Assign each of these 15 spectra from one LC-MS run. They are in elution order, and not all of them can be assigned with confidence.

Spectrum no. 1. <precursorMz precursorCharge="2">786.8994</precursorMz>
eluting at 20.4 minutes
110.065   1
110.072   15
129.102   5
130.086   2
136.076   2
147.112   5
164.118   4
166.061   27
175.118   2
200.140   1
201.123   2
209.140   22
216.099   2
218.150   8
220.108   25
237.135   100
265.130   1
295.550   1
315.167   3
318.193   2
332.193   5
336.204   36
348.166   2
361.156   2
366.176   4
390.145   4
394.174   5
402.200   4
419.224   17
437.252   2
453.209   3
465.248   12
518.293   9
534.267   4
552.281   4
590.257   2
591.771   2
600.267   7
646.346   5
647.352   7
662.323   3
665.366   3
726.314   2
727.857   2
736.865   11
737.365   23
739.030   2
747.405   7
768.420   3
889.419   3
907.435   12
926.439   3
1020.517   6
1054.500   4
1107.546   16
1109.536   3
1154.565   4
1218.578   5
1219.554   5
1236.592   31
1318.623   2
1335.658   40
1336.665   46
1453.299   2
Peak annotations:
* 110.072 = H immonium
* 129.102 = y1-H2O
* 130.086 = y1-NH3
* 147.112 = y1
* 200.140 = y2-H2O
* 201.123 = y2-NH3
* 209.140 = a2
* 218.150 = y2
* 237.135 = b2
* 315.167 = y3-NH3
* 318.193 = b3-H2O
* 332.193 = y3
* 336.204 = b3
* 348.166 = int HVE-H2O
* 361.156 = int SIC(cam)
* 366.176 = int HVE
* 390.145 = int C(cam)TQ
* 402.200 = y4-NH3
* 419.224 = y4
* 437.252 = a4
* 453.209 = int HVES
* 465.248 = b4
* 518.293 = y5
* 534.267 = b5-H2O
* 552.281 = b5
* 646.346 = y6
* 647.352 = b6-H2O
* 665.366 = b6
* 727.857 = y13-H2O^2
* 736.865 = y13^2
* 737.365 = y13^2 M+1
* 747.405 = y7
* 889.419 = y8-H2O
* 907.435 = y8
* 926.439 = b8
* 1020.517 = y9
* 1054.500 = b9
* 1107.546 = y10
* 1218.578 = y11-H2O
* 1219.554 = y11-NH3
* 1236.592 = y11
* 1318.623 = y12-NH3
* 1335.658 = y12
* 1336.665 = y12 M+1
Best candidate: VHVESIC(cam)TQVSNAK selected as M+1 (prob. 99%)
PTMs: carbamidomethylation on C7
Taxon: Anaerostipes caccae

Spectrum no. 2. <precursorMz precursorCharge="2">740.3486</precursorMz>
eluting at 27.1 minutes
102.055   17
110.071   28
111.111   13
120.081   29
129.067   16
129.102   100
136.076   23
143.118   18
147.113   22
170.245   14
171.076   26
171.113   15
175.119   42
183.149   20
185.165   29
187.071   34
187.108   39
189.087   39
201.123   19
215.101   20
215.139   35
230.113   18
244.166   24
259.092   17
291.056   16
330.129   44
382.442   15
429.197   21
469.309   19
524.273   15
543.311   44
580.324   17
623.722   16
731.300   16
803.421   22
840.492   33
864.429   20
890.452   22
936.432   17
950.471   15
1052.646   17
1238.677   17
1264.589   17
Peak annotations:
* 129.102 = y1-H2O
* 136.076 = Y immonium
* 147.113 = y1
* 187.108 = a2
* 201.123 = y2-NH3
* 215.101 = b2
* 330.129 = b3
* 429.197 = b4
* 543.311 = y5
* 803.421 = y7
* 890.452 = y8
* 1264.589 = y11
Best candidate: VDDVC(cam)SPYPIDAK selected as M+1 (prob. 99%)
PTMs: carbamidomethylation on C5
Taxon: Anaerostipes caccae

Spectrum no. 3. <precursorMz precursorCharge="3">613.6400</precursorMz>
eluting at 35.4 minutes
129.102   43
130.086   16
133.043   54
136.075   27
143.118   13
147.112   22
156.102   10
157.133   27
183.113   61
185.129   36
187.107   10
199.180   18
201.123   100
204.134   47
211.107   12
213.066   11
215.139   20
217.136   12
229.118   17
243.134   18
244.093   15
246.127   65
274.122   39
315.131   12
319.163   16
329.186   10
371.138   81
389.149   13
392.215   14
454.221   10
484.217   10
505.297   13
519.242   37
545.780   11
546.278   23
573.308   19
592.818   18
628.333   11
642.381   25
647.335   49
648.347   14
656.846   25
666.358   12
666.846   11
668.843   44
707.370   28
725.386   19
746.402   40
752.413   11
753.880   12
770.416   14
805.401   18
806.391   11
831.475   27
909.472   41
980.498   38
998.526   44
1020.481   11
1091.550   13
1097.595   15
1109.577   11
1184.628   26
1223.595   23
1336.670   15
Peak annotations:
* 129.102 = y1-H2O
* 130.086 = y1-NH3
* 133.043 = C(cam) immonium
* 136.075 = Y immonium
* 147.112 = y1
* 187.107 = y2-NH3
* 201.123 = a2
* 204.134 = y2
* 211.107 = b2-H2O
* 229.118 = b2
* 244.093 = int DQ
* 246.127 = int C(cam)L-CO
* 274.122 = int C(cam)L
* 315.131 = int DQA
* 319.163 = y3
* 371.138 = b3-H2O
* 389.149 = b3
* 484.217 = b4-H2O
* 519.242 = y5
* 545.780 = y10-H2O^2
* 546.278 = y10-NH3^2
* 647.335 = y6
* 668.843 = y12^2
* 725.386 = y13^2
* 746.402 = y7
* 805.401 = y14^2
* 909.472 = y8
* 980.498 = y9
* 1091.550 = y10-NH3
* 1223.595 = y11
* 1336.670 = y12
Best candidate: EVC(cam)LLDQAYVKAEDGK selected as M+1 (prob. 99%)
PTMs: carbamidomethylation on C3
Taxon: Anaerostipes caccae

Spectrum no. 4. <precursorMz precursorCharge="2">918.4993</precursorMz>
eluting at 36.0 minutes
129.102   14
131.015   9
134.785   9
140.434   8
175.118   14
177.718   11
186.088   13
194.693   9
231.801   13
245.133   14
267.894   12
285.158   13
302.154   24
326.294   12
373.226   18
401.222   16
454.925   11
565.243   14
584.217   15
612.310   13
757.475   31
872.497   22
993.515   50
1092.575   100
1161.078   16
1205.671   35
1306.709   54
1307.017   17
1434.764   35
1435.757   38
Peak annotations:
* 175.118 = y1
* 245.133 = b2
* 285.158 = int GVQ
* 302.154 = b3
* 373.226 = a4
* 401.222 = b4
* 612.310 = b6-H2O
* 757.475 = y6
* 872.497 = y7
* 1092.575 = y9
* 1205.671 = y10
* 1306.709 = y11
* 1434.764 = y12
* 1435.757 = y12 M+1
Best candidate: IMGVQTIGYDKVNQLR selected as M+1 (prob. 99%)
PTMs: none
Taxon: Anaerostipes caccae

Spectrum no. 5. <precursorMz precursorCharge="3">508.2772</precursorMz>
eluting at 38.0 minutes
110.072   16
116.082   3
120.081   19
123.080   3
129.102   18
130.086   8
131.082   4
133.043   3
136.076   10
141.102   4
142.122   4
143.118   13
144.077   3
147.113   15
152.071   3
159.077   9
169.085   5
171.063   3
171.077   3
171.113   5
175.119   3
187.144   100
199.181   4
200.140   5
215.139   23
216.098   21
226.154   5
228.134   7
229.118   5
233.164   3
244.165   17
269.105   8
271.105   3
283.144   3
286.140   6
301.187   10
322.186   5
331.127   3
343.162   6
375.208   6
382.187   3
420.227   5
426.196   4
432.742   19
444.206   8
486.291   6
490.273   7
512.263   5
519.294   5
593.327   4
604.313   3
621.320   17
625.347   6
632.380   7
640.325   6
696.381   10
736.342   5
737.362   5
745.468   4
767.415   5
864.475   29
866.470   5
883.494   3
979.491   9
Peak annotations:
* 110.072 = H immonium
* 129.102 = y1-H2O
* 130.086 = y1-NH3
* 131.082 = int TG-CO
* 143.118 = int GL-CO
* 147.113 = y1
* 159.077 = int TG
* 171.113 = int GL
* 187.144 = a2
* 215.139 = b2
* 216.098 = int TGG
* 226.154 = y2-H2O
* 228.134 = int GGL
* 229.118 = int LD
* 244.165 = y2
* 269.105 = int HM
* 286.140 = int GLD
* 322.186 = int ALH
* 343.162 = int GGLD
* 375.208 = y3
* 382.187 = int LHM
* 432.742 = y8^2
* 490.273 = int PAALH
* 512.263 = y4
* 621.320 = int PAALHM
* 625.347 = y5
* 640.325 = b7-H2O
* 696.381 = y6
* 767.415 = y7
* 864.475 = y8
* 979.491 = y9
Best candidate: TLTGGLDPAALHMPK selected as M+1 (prob. 99%)
PTMs: none
Taxon: Anaerostipes caccae

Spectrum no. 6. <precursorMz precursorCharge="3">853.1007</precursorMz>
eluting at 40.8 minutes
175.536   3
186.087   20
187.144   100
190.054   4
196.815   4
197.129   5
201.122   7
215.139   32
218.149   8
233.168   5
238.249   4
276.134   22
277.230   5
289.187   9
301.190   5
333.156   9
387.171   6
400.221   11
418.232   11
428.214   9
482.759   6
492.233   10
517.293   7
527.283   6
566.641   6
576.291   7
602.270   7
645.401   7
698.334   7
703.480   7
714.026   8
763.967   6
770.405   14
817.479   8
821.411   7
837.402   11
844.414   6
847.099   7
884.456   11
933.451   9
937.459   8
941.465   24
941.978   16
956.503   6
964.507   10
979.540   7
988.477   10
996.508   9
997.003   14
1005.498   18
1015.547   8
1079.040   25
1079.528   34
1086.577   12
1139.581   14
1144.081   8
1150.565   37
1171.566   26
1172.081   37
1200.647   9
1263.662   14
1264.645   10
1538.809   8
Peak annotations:
* 186.087 = int GQ
* 187.144 = a2
* 197.129 = b2-H2O
* 201.122 = y2-NH3
* 215.139 = b2
* 218.149 = y2
* 276.134 = int QF
* 289.187 = y3
* 333.156 = int GQF
* 400.221 = b4
* 418.232 = y4
* 428.214 = int QLAD
* 482.759 = y9^2
* 517.293 = y5
* 645.401 = y6
* 817.479 = y8
* 847.099 = prec-NH3^3
* 884.456 = y16^2
* 941.465 = y17^2
* 964.507 = y9
* 996.508 = y18-H2O^2
* 997.003 = y18-NH3^2
* 1005.498 = y18^2
* 1015.547 = y10-CH4SO
* 1079.040 = y19^2
* 1079.528 = y10
* 1086.577 = y11-CH4SO
* 1139.581 = y21-CH4SO^2
* 1150.565 = y11
* 1171.566 = y21^2
* 1263.662 = y12
* 1538.809 = y14
Best candidate: TIGQFQNTQFQLADM(ox)ATKVEAAK selected as M+1 (prob. 99%)
PTMs: oxidation on M15
Taxon: Anaerostipes caccae

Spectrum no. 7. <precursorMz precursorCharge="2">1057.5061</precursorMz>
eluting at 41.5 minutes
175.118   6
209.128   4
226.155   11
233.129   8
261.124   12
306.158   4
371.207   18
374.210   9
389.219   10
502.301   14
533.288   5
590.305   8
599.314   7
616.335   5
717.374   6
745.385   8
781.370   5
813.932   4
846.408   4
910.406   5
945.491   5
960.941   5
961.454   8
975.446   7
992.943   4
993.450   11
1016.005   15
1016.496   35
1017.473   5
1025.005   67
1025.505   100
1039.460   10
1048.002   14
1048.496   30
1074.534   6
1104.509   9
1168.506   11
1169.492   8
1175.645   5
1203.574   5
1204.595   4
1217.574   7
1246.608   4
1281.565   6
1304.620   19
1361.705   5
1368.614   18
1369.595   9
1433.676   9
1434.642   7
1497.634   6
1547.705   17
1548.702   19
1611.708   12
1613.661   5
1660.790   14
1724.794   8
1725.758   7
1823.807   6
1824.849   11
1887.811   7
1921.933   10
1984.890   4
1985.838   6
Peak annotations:
* 175.118 = y1
* 209.128 = b2-NH3
* 226.155 = b2
* 306.158 = y2
* 371.207 = b3-H2O
* 389.219 = b3
* 502.301 = b4
* 533.288 = y4
* 599.314 = b5-NH3
* 616.335 = b5
* 745.385 = b6
* 781.370 = y6
* 846.408 = y7-CH4SO
* 910.406 = y7
* 945.491 = b8
* 960.941 = b16-H2O^2
* 975.446 = y8-CH4SO
* 992.943 = y16^2
* 993.450 = y16^2 M+1
* 1039.460 = y8
* 1048.002 = prec-H2O^2
* 1048.496 = prec-NH3^2
* 1074.534 = b9
* 1168.506 = y9
* 1203.574 = b10
* 1217.574 = y10-CH4SO
* 1281.565 = y10
* 1368.614 = y11
* 1433.676 = b12
* 1497.634 = y12
* 1611.708 = y13
* 1724.794 = y14
* 1887.811 = y15
* 1984.890 = y16
Best candidate: KPYLNESLEEETM(ox)NIMR selected as M+1 (prob. 98%)
PTMs: oxidation on M13
Taxon: Anaerostipes caccae

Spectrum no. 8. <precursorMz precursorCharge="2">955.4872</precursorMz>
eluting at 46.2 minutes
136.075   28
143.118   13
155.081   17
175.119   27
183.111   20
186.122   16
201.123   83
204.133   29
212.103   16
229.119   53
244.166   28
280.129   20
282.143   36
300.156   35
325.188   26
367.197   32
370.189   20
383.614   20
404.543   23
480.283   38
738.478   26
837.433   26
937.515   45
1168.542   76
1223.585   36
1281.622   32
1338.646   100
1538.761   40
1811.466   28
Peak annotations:
* 136.075 = Y immonium
* 186.122 = y2-H2O
* 201.123 = a2
* 204.133 = y2
* 229.119 = b2
* 282.143 = b3-H2O
* 300.156 = b3
* 367.197 = y3
* 480.283 = y4
* 837.433 = y7
* 1168.542 = y10
* 1281.622 = y11
* 1338.646 = y12
* 1538.761 = y14
Best candidate: EVAASLGISEDDLELYGK selected as M+1 (prob. 90%)
PTMs: none
Taxon: Anaerostipes caccae

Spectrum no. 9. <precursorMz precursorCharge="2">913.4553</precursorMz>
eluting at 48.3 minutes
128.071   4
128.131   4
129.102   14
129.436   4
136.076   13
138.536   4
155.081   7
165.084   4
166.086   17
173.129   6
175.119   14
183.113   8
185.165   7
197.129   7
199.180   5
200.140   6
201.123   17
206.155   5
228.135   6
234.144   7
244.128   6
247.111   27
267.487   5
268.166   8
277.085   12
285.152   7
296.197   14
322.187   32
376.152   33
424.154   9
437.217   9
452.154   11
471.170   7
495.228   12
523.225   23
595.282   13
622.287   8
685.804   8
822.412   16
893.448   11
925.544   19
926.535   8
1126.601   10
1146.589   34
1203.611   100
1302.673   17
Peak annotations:
* 155.081 = int GP
* 173.129 = int LS-CO
* 175.119 = y1
* 183.113 = b2-CH4SO
* 200.140 = int NL-CO
* 201.123 = int LS
* 228.135 = int NL
* 247.111 = b2
* 277.085 = int M(ox)E
* 322.187 = y2
* 376.152 = b3
* 424.154 = int M(ox)EF
* 437.217 = y3
* 495.228 = a4
* 523.225 = b4
* 595.282 = y5
* 622.287 = b5
* 822.412 = y7
* 893.448 = y8
* 1146.589 = y11
* 1203.611 = y12
* 1302.673 = y13
Best candidate: VM(ox)EFVGPGVANLSADFR selected as M+1 (prob. 99%)
PTMs: oxidation on M2
Taxon: Anaerostipes caccae

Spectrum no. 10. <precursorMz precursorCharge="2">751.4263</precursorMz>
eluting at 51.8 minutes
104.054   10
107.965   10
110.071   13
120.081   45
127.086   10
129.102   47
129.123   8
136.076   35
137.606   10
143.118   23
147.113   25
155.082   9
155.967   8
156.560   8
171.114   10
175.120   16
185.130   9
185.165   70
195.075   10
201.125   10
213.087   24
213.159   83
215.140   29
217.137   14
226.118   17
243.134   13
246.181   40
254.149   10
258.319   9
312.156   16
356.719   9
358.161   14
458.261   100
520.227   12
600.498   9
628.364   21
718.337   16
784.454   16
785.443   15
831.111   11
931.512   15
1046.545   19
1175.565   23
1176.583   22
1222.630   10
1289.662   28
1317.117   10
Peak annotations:
* 120.081 = F immonium
* 129.102 = y1-H2O
* 143.118 = int GI-CO
* 147.113 = y1
* 171.114 = int GI
* 185.165 = a2
* 213.087 = int PD
* 213.159 = b2
* 215.140 = int IE-CO
* 243.134 = int IE
* 246.181 = y2
* 312.156 = int PDV
* 358.161 = int IED
* 458.261 = y4
* 628.364 = y6
* 784.454 = y8
* 931.512 = y9
* 1046.545 = y10
Best candidate: IVIEDFGVGIPDVK selected as M+1 (prob. 99%)
PTMs: none
Taxon: Anaerostipes caccae

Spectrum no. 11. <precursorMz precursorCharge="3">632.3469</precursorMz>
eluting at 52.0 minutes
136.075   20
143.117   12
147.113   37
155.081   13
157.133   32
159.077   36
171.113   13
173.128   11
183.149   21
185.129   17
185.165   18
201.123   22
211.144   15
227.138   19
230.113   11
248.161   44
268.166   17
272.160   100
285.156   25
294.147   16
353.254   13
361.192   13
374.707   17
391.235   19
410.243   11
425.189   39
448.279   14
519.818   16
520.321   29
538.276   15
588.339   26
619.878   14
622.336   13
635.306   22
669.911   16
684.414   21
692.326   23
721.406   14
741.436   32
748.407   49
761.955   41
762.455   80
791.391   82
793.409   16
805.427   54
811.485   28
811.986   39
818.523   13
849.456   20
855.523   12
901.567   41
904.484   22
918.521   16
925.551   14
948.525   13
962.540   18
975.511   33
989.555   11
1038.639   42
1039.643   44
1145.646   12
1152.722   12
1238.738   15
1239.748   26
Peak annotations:
* 136.075 = Y immonium
* 147.113 = y1
* 268.166 = b3-NH3
* 294.147 = y2
* 361.192 = y3-CH4SO
* 374.707 = y6^2
* 391.235 = int VKY
* 425.189 = y3
* 538.276 = y4
* 684.414 = y6-CH4SO
* 692.326 = b6
* 741.436 = y7-CH4SO
* 748.407 = y6
* 791.391 = b7
* 805.427 = y7
* 904.484 = b8
* 918.521 = y8
* 925.551 = y9-CH4SO
* 975.511 = b9
* 989.555 = y9
* 1038.639 = y10-CH4SO
* 1039.643 = y10-CH4SO M+1
Best candidate: GVKYDEVIAIGPLIMM(ox)K selected as M+2 (prob. 90%); GVKYDEVIAIGPLIM(ox)MK selected as M+2 (prob. 5%)
Too few site-determining ions to place the modification firmly.
PTMs: oxidation on M16
Taxon: Anaerostipes caccae

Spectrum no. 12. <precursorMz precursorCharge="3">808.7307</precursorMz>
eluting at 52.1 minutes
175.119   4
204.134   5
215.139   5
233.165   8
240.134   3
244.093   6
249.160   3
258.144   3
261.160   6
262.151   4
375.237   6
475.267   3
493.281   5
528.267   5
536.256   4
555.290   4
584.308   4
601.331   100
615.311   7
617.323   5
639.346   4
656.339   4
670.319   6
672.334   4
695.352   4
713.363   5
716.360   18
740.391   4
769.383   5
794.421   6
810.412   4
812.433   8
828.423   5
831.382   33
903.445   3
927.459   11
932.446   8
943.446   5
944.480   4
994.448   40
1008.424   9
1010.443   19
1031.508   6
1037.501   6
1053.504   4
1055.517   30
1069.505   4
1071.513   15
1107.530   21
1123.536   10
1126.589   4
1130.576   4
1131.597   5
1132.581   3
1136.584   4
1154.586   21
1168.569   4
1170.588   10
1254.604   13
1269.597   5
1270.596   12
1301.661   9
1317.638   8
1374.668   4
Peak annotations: none
Best candidate: unknown

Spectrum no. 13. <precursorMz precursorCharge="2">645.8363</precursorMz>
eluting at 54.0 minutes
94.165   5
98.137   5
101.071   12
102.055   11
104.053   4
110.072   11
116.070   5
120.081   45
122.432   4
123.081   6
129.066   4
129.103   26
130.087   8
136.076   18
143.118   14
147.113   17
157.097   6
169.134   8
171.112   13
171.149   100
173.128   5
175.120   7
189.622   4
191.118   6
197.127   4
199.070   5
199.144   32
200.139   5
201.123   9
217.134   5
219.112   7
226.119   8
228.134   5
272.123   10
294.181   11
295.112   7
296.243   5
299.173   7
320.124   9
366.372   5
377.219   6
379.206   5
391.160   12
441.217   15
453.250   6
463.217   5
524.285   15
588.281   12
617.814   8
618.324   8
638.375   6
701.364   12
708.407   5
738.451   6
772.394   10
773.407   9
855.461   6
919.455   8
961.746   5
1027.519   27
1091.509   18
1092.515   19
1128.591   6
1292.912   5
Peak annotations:
* 104.053 = M immonium
* 120.081 = F immonium
* 129.103 = y1-H2O
* 130.087 = y1-NH3
* 147.113 = y1
* 171.149 = a2
* 199.144 = b2
* 272.123 = int VGD
* 294.181 = y2
* 320.124 = int GDF
* 377.219 = y3-CH4SO
* 391.160 = int GDFA
* 441.217 = y3
* 524.285 = y4-CH4SO
* 588.281 = y4
* 701.364 = y5
* 708.407 = y6-CH4SO
* 772.394 = y6
* 1027.519 = y9-CH4SO
* 1091.509 = y9
* 1092.515 = y9 M+1
Best candidate: VVGDFAIFM(ox)FK selected as M+1 (prob. 99%)
PTMs: oxidation on M9
Taxon: Anaerostipes caccae

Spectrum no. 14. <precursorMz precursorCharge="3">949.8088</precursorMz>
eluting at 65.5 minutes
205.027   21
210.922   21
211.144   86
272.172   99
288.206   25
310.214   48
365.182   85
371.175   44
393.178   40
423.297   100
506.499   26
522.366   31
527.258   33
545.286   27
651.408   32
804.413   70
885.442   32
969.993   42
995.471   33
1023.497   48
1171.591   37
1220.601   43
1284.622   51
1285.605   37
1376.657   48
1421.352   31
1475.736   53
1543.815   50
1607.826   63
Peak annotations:
* 272.172 = y2
* 365.182 = a4
* 371.175 = int IC(cam)P
* 393.178 = b4
* 804.413 = y14^2
* 1220.601 = y11-CH4SO
* 1543.815 = b15-H2O
* 1607.826 = y14
Best candidate: TSGFIGTMLGIC(cam)PLLNM(ox)DSEGHLIPR selected as M+2 (prob. 55%); TSGFIGTMLGIC(cam)PLLNMDSEGH(ox)LIPR selected as M+2 (prob. 5%)
Too few site-determining ions to place the modification firmly.

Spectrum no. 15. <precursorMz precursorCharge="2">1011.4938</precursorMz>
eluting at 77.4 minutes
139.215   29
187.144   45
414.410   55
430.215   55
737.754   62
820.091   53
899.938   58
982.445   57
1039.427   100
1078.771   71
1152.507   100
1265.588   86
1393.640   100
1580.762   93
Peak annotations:
* 187.144 = a2
* 1039.427 = y9
* 1152.507 = y10
* 1265.588 = y11
* 1393.640 = y12
Best candidate: TIDQGLQILADMEEAMSR selected as M+1 (prob. 60%)

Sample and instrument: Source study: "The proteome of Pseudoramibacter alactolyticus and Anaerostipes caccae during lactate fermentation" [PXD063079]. Organisms in this study: Anaerostipes caccae and Pseudoramibacter alactolyticus. Mid-exponential cell pellets lysed by bead beating in deoxycholate/B-PER, TCA precipitation, reduction/alkylation, trypsin digestion, C18 tip cleanup; label-free nanoLC-MS/MS on Q Exactive, C18, positive mode, Top10 DDA. Recorded for this sample: material: cells; time: mid-exponential phase. Digestion enzyme: trypsin. Tandem mass spectra were obtained on Q Exactive by means of HCD fragmentation.